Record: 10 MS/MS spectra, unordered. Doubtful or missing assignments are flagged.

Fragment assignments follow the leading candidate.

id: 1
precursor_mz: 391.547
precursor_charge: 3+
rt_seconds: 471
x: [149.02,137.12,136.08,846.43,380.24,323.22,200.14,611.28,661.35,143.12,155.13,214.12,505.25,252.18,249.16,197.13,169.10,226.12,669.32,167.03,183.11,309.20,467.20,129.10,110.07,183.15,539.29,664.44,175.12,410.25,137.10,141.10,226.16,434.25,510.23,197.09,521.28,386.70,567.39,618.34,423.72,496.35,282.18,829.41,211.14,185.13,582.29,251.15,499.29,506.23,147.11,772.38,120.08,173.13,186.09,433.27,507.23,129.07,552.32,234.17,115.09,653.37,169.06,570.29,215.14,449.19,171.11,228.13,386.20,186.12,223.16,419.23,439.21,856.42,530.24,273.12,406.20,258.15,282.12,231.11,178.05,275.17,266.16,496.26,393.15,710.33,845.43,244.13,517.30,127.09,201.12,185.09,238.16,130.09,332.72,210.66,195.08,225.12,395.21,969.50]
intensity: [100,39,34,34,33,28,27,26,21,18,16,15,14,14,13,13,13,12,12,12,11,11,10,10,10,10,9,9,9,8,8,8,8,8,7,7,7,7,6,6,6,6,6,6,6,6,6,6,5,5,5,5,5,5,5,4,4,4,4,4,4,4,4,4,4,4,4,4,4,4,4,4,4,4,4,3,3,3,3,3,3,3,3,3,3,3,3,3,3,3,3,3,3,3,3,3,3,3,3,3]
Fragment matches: {"137.12": "y1-18", "846.43": "y8", "380.24": "y3", "661.35": "y6", "155.13": "y1", "214.12": "b2", "110.07": "imm(H)", "197.09": "b2-17", "386.70": "y7-17^2", "423.72": "y8^2", "829.41": "y8-17", "499.29": "y4-18", "772.38": "y7-17", "386.20": "y7-18^2", "186.12": "a2", "266.16": "y2-17", "517.30": "y4", "395.21": "y7^2"}
Peptide call: VNIGQGSHPQK(+8)
Estimated confidence: firm, 99%
Alternatives: none found

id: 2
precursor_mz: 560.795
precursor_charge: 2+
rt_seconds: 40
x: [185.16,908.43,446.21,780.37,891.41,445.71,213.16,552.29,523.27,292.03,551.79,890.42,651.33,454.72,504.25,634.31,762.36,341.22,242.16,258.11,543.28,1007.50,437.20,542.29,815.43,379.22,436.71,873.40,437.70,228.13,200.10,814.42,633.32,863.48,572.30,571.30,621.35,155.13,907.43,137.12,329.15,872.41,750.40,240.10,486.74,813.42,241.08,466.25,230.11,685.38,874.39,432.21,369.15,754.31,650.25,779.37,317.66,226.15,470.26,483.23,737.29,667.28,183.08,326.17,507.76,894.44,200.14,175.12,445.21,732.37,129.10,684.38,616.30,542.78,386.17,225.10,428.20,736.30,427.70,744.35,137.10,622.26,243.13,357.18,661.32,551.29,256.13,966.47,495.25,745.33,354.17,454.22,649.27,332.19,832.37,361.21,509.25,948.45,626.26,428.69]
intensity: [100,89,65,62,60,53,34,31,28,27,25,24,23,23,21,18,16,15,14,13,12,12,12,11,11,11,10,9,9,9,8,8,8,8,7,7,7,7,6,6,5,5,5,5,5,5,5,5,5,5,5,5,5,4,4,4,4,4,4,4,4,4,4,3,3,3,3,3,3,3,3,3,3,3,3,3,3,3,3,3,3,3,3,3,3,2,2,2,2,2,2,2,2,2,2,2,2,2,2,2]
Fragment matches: {"185.16": "a2", "908.43": "y8", "446.21": "y8-17^2", "780.37": "y7", "891.41": "y8-17", "445.71": "y8-18^2", "213.16": "b2", "552.29": "prec-17^2", "523.27": "y5", "551.79": "prec-18^2", "890.42": "y8-18", "651.33": "y6", "454.72": "y8^2", "504.25": "y9^2", "634.31": "y6-17", "762.36": "y7-18", "341.22": "b3", "242.16": "y2", "258.11": "internal-QE", "1007.50": "y9", "379.22": "y3", "228.13": "internal-VQ", "633.32": "y6-18", "155.13": "y1", "137.12": "y1-18", "240.10": "internal-QE-18", "466.25": "y4", "230.11": "internal-QE-28", "317.66": "y6-17^2", "470.26": "b4", "326.17": "y6^2", "200.14": "internal-VQ-28", "386.17": "internal-QEQ", "225.10": "internal-SH", "357.18": "internal-VQE", "966.47": "b9", "495.25": "y9-18^2", "361.21": "y3-18", "948.45": "b9-18"}
Peptide call: LVQEQGSHSK(+8)
Estimated confidence: firm, 99%
Alternatives: none found

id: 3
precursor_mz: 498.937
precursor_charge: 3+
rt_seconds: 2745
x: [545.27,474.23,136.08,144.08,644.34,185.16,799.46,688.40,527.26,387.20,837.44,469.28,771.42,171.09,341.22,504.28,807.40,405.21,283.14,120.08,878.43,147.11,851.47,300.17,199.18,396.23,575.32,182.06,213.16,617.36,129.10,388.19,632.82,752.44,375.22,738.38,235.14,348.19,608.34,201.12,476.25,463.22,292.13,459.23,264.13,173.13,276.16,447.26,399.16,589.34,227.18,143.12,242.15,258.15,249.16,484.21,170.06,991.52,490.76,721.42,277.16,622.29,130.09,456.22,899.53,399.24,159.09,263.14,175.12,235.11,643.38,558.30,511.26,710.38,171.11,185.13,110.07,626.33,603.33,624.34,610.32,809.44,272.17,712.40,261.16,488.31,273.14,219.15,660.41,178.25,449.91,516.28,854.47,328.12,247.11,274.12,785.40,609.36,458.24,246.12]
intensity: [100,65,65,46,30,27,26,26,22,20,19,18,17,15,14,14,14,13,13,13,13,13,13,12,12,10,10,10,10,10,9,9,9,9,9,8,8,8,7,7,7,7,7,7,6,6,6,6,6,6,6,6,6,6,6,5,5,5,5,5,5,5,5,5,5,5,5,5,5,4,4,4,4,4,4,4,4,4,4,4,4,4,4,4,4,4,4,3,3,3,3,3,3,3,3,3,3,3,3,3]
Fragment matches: {"545.27": "y5", "474.23": "y4", "136.08": "imm(Y)", "644.34": "y6", "185.16": "a2", "688.40": "b6", "527.26": "y5-18", "387.20": "y3", "341.22": "b3", "504.28": "b4", "807.40": "y7", "405.21": "internal-IQY", "283.14": "y2-17", "878.43": "y8", "147.11": "y1", "851.47": "b7", "300.17": "y2", "213.16": "b2", "617.36": "b5", "129.10": "y1-18", "632.82": "y11-18^2", "235.14": "internal-YV-28", "348.19": "internal-YLA", "476.25": "internal-QYLA", "292.13": "internal-QY", "264.13": "y5-18^2", "447.26": "internal-LAYV", "399.16": "internal-ASSH(ox)", "143.12": "internal-VA-28", "242.15": "internal-IQ", "258.15": "internal-VAS", "249.16": "internal-YL-28", "991.52": "y9", "277.16": "internal-YL", "130.09": "y1-17", "456.22": "y4-18", "263.14": "internal-YV", "235.11": "internal-AY", "511.26": "internal-YLAY", "171.11": "internal-VA", "185.13": "internal-LA", "110.07": "imm(H)", "626.33": "y6-18", "273.14": "y5^2", "660.41": "a6", "328.12": "internal-SSH(ox)"}
Peptide call: VIQYLAYVASSH(ox)K
Estimated confidence: good, 90%
Alternatives: none found

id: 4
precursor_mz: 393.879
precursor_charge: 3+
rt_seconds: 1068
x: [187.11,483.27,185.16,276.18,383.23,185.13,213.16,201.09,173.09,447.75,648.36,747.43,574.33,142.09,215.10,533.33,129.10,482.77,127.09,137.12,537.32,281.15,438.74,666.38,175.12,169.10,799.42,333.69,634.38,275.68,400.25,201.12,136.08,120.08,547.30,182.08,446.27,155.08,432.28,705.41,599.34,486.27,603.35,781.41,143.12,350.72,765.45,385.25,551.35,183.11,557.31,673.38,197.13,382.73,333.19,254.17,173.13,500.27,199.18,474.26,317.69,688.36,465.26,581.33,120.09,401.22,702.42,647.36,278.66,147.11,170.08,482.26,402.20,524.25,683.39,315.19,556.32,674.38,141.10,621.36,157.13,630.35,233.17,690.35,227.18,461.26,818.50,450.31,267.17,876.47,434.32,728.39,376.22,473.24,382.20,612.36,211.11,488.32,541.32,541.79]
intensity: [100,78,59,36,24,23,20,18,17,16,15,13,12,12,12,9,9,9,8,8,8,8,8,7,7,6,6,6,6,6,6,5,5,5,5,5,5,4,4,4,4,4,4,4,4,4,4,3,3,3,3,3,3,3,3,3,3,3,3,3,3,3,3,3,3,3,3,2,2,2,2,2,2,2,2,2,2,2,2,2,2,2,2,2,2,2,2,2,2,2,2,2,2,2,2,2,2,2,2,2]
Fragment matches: {"187.11": "a2", "483.27": "y8^2", "276.18": "y4^2", "383.23": "y6^2", "185.13": "y1", "201.09": "internal-AE", "173.09": "internal-AE-28", "447.75": "y7^2", "215.10": "b2", "438.74": "y7-18^2", "666.38": "y5", "333.69": "y5^2", "201.12": "internal-TV", "765.45": "y6", "551.35": "y4", "183.11": "internal-TV-18", "173.13": "internal-TV-28", "474.26": "y8-18^2", "482.26": "internal-DTVR(+10)", "450.31": "y3"}
Peptide call: DVAEVDTVR(+10)R(+10)
Estimated confidence: firm, 99%
Alternatives: none found

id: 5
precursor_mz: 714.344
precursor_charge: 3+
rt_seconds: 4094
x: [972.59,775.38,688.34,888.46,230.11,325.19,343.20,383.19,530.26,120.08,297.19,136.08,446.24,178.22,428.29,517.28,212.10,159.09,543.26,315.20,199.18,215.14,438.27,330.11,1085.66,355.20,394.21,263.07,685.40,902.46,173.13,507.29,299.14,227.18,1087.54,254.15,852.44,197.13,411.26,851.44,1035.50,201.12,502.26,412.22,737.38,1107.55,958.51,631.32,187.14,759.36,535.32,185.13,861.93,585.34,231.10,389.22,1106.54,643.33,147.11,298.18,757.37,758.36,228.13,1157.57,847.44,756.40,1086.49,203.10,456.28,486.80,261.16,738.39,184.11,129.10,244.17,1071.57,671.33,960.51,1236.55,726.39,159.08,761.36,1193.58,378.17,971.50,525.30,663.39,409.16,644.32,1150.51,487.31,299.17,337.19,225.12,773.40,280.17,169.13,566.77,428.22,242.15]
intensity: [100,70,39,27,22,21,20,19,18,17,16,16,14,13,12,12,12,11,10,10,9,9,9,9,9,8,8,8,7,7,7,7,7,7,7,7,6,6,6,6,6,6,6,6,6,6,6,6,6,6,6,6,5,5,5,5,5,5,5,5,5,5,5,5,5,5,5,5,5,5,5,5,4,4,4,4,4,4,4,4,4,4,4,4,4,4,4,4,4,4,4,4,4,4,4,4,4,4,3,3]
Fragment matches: {"775.38": "y8", "688.34": "y7", "888.46": "y9", "230.11": "b3", "325.19": "b4-18", "343.20": "b4", "120.08": "imm(F)", "446.24": "y4", "517.28": "y5", "212.10": "b3-18", "315.20": "a4", "902.46": "b9-18", "1035.50": "y10", "412.22": "b5-18", "631.32": "y6", "185.13": "y1", "389.22": "y3", "1106.54": "b11", "757.37": "y8-18", "1157.57": "y12-64", "971.50": "y10-64", "525.30": "b6-18", "773.40": "b8"}
Peptide call: AGTLSITEFADM(ox)LSGNAGGFR(+10)
Estimated confidence: firm, 98%
Alternatives: none found

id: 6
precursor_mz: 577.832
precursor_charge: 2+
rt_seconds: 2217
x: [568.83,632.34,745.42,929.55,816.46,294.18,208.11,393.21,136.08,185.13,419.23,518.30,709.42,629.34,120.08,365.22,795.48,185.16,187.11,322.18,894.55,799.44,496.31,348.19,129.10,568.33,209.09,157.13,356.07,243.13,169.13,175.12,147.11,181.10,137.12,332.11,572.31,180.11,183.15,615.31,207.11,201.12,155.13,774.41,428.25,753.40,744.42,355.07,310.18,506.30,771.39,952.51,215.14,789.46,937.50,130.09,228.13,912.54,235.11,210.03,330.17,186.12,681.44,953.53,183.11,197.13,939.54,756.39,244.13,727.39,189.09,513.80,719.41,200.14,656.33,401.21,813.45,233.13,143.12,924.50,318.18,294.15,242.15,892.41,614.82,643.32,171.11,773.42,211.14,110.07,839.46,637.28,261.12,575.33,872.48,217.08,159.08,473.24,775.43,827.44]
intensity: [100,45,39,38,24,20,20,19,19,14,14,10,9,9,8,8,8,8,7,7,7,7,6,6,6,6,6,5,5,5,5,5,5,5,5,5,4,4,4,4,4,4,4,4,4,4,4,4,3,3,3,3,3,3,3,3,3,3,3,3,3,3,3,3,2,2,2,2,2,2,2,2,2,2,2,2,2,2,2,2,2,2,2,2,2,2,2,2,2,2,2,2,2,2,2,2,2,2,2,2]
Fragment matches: {"568.83": "prec-18^2", "632.34": "y5", "745.42": "y6", "929.55": "y8", "816.46": "y7", "208.11": "b2-18", "393.21": "b4-17", "136.08": "imm(Y)", "185.13": "y1", "419.23": "y3", "518.30": "y4", "322.18": "b3-17", "348.19": "y2", "209.09": "b2-17", "183.15": "internal-PL-28", "615.31": "y5-17", "207.11": "internal-AY-28", "506.30": "b5-17", "789.46": "b8-18", "228.13": "internal-LN", "235.11": "internal-AY", "513.80": "y9^2", "719.41": "b7-17", "200.14": "internal-LN-28", "143.12": "internal-VA-28", "171.11": "internal-VA", "211.14": "internal-PL"}
Peptide call: QPLALNVAYR(+10)
Estimated confidence: firm, 99%
Alternatives: none found

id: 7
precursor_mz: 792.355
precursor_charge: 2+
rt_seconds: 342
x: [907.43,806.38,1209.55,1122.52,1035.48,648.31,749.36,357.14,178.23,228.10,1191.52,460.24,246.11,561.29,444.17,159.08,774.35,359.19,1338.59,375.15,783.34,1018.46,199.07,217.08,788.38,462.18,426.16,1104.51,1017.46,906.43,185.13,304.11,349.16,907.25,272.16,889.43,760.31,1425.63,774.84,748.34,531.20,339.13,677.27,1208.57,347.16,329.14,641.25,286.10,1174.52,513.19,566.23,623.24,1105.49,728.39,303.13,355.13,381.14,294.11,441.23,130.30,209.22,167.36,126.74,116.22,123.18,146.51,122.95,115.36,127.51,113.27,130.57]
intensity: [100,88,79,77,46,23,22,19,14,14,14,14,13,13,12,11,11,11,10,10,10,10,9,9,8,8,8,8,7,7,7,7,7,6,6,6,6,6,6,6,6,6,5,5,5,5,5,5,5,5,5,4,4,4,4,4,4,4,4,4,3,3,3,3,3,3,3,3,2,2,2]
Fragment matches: {"907.43": "y9", "806.38": "y8", "1209.55": "y12", "1122.52": "y11", "1035.48": "y10", "648.31": "y6", "749.36": "y7", "357.14": "b4-18", "228.10": "b3-18", "1191.52": "y12-18", "460.24": "y4", "246.11": "b3", "561.29": "y5", "444.17": "b5-18", "159.08": "b2", "359.19": "y3", "1338.59": "y13", "375.15": "b4", "783.34": "prec-18^2", "1018.46": "y10-17", "199.07": "internal-SE-18", "217.08": "internal-SE", "788.38": "y8-18", "462.18": "b5", "1104.51": "y11-18", "1017.46": "y10-18", "185.13": "y1", "304.11": "internal-SES", "272.16": "y2", "889.43": "y9-18", "760.31": "b8-18", "1425.63": "y14", "531.20": "b6-18", "677.27": "b7", "347.16": "a4", "1105.49": "y11-17", "303.13": "internal-SSQ"}
Peptide call: TGSESSQTGTSTTSSR(+10)
Estimated confidence: firm, 99%
Alternatives: none found

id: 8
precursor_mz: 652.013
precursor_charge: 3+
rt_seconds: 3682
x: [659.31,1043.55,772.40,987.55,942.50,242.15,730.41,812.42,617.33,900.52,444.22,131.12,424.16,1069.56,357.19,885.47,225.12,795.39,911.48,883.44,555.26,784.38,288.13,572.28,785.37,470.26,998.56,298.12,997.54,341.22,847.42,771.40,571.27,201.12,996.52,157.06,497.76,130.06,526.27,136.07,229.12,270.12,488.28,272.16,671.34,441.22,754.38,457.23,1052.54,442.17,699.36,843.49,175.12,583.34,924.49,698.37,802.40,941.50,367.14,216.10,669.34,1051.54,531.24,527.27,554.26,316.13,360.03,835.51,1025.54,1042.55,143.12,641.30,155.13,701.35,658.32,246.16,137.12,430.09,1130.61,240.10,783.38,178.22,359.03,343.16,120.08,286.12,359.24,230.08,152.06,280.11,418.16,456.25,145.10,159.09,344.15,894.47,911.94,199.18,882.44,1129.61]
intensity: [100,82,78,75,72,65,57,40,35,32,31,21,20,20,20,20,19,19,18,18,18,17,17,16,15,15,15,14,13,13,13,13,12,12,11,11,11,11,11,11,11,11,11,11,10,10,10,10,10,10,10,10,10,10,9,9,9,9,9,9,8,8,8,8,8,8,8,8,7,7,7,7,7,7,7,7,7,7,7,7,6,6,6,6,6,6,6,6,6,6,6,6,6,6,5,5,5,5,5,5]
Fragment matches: {"659.31": "y6", "1043.55": "y10", "772.40": "y7", "942.50": "y9", "242.15": "b2", "812.42": "b7", "444.22": "y4", "1069.56": "b10", "357.19": "y3", "885.47": "y8", "225.12": "b2-17", "795.39": "b7-17", "911.48": "b8", "555.26": "y5-17", "572.28": "y5", "470.26": "b4", "341.22": "b3", "201.12": "internal-VT", "229.12": "internal-VE", "272.16": "internal-TGL", "754.38": "y7-18", "457.23": "internal-VELD", "1052.54": "b10-17", "583.34": "b5", "924.49": "y9-18", "698.37": "b6", "216.10": "internal-SQ", "1051.54": "b10-18", "554.26": "y5-18", "1025.54": "y10-18", "641.30": "y6-18", "155.13": "y1", "137.12": "y1-18", "343.16": "internal-LDN", "230.08": "internal-DN", "418.16": "internal-SQSD", "894.47": "b8-17"}
Peptide call: LQVELDNVTGLLSQSDSK(+8)
Estimated confidence: firm, 99%
Alternatives: none found

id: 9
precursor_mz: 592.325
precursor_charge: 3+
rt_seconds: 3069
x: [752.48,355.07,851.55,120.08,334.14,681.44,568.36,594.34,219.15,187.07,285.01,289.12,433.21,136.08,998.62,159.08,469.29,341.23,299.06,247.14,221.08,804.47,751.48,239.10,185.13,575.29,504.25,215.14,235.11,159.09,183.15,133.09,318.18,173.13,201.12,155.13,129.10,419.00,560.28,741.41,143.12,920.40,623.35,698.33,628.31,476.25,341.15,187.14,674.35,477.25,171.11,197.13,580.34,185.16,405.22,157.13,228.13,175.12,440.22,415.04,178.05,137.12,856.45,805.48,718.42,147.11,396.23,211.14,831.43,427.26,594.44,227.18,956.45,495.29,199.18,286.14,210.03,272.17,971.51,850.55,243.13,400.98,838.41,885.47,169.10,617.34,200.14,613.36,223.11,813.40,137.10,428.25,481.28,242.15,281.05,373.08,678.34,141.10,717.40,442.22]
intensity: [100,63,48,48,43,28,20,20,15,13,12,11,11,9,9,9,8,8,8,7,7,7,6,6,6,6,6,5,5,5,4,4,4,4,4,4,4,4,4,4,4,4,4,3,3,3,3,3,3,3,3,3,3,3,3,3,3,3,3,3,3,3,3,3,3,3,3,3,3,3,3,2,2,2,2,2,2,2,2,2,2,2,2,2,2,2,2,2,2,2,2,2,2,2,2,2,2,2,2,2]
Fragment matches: {"120.08": "imm(F)", "594.34": "y6", "804.47": "y8", "155.13": "y1", "623.35": "b6", "137.12": "y1-18", "396.23": "b4", "495.29": "b5", "169.10": "b2", "141.10": "a2"}
Peptide call: APLNVQFNSPLPGDAVK(+8)
Estimated confidence: speculative, 35%
Alternatives: anything else [fair, 65%]

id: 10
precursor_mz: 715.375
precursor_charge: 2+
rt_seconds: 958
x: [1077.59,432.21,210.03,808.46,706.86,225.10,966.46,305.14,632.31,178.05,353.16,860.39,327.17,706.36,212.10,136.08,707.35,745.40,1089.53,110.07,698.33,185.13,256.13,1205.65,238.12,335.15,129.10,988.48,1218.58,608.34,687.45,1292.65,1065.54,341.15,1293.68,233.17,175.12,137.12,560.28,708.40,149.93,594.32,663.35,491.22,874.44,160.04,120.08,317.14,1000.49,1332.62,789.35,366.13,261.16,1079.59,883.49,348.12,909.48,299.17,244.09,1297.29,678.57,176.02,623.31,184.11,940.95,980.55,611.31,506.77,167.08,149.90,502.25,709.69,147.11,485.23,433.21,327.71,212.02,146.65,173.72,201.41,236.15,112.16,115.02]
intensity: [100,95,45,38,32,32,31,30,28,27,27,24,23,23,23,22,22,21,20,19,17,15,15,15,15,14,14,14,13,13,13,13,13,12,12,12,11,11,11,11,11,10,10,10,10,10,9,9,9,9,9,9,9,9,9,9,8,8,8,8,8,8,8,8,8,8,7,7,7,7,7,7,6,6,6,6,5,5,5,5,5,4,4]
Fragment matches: {"1077.59": "y10", "808.46": "y7", "706.86": "prec-17^2", "225.10": "b2", "353.16": "b3", "706.36": "prec-18^2", "110.07": "imm(H)", "185.13": "y1", "1205.65": "y11", "335.15": "b3-18", "594.32": "y11-18^2", "980.55": "y9", "506.77": "b10-18^2"}
Peptide call: HSQPATPTPLQSR(+10)
Estimated confidence: fair, 75%
Alternatives: anything else [speculative, 25%]

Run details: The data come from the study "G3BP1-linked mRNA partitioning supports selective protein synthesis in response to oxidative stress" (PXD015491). This one is from Homo sapiens. Sample conditions: strain: PC-3; material: cells; extract: streptavidin pull-down of APEX-biotinylated proteins; silac mix: light empty-vector APEX control and heavy APEX-G3BP1. Cleavage enzyme: trypsin. Mass spectrometer Orbitrap Fusion Lumos, fragmentation HCD.